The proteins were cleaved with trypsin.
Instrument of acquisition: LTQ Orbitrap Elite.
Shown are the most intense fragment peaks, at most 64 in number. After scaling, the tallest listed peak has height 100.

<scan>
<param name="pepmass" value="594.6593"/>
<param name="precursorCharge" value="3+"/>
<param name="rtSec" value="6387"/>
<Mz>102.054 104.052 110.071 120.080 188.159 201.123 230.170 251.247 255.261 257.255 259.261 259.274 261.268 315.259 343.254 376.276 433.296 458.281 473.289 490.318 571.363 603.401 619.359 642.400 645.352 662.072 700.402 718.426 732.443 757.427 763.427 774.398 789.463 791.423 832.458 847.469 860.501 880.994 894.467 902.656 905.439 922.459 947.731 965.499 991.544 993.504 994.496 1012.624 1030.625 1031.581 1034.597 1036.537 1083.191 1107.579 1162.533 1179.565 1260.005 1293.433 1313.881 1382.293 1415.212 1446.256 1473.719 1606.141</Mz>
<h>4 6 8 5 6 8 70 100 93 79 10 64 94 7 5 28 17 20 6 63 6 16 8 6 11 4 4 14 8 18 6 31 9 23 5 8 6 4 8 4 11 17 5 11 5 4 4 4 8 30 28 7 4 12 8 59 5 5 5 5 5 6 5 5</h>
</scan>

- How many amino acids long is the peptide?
  Number of residues: 11.

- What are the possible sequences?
  [TMT6plex]-RFEEMAADINK[TMT6plex]
Estimated confidence: confident, 99%

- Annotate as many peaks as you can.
  102.054 (immonium E) | 104.052 (immonium M) | 120.080 (immonium F) | 230.170 (intact tag) | 376.276 (y1) | 473.289 (y2-NH3) | 490.318 (y2) | 603.401 (y3) | 645.352 (b3-NH3) | 718.426 (y4) | 763.427 (a4) | 774.398 (b4-NH3) | 789.463 (y5) | 791.423 (b4) | 860.501 (y6) | 894.467 (a5) | 905.439 (b5-NH3) | 922.459 (b5) | 965.499 (a6) | 991.544 (y7) | 993.504 (b6) | 1162.533 (b8-NH3) | 1179.565 (b8)

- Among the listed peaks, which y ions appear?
  y1, y2, y3, y4, y5, y6 and y7.